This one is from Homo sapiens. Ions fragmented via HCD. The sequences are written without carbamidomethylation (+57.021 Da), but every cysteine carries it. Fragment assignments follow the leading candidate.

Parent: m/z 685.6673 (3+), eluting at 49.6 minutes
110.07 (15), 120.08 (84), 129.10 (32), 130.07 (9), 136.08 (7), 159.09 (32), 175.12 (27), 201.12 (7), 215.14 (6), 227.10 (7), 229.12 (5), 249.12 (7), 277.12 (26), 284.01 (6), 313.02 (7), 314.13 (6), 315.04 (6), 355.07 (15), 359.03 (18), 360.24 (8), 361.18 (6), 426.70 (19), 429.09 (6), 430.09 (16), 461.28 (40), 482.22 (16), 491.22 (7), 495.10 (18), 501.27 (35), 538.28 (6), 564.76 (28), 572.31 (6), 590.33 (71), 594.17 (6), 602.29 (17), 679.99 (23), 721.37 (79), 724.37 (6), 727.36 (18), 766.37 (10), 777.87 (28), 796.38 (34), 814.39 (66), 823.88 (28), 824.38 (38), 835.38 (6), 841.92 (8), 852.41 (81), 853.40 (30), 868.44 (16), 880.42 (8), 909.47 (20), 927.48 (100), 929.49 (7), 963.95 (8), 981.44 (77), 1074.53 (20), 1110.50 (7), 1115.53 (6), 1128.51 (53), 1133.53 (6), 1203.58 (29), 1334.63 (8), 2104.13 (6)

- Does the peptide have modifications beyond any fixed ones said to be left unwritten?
  Nope.

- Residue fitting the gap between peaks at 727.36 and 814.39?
  Observed 87.03, residue mass 87.03, matched to serine (S).

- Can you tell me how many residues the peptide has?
  18 residues.

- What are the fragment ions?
  175.12: y1+ +R, 360.24: y3+ +GK, 461.28: y4+ +T, 590.33: y5+ +E, 721.37: y6+ +M, 361.18: y6++, 852.41: y7+ +M, 426.70: y7++, 981.44: y8+ +E, 491.22: y8++, 1128.51: y9+ +F, 564.76: y9++, 777.87: y13++, 835.38: y14++ +D, 963.95: y17++ +GSL, 501.27: b5+, 727.36: b7+ +PE, 814.39: b8+ +S, 927.48: b9+ +I, 1074.53: b10+ +F, 1203.58: b11+ +E, 602.29: b11++, 1334.63: b12+ +M, 572.31: y5-H2O+, 482.22: y8-H2O++, 1110.50: y9-H2O+, 796.38: b8-H2O+, 909.47: b9-H2O+, 679.99: parent-NH3+++, 201.12: internal SL, 227.10: internal PE, 229.12: internal LD, 249.12: internal FE-CO, 277.12: internal FE, 314.13: internal PES, 120.08: imm F

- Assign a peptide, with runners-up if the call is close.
  KGSLDPESIFEMMETGKR 99%

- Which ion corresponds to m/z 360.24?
  m/z 360.24 corresponds to y3+, i.e. the last 3 residues (GKR), charge 1+.

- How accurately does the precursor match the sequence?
  Calculation gives m/z 685.6677, hence an error of -0.6 ppm.

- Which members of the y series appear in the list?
  y1, y3, y4, y5, y6, y7, y8, y9, y13, y14 and y17.

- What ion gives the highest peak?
  The peak at m/z 927.48 is the ion b9+, which here means the first 9 residues (KGSLDPESI), charge 1+.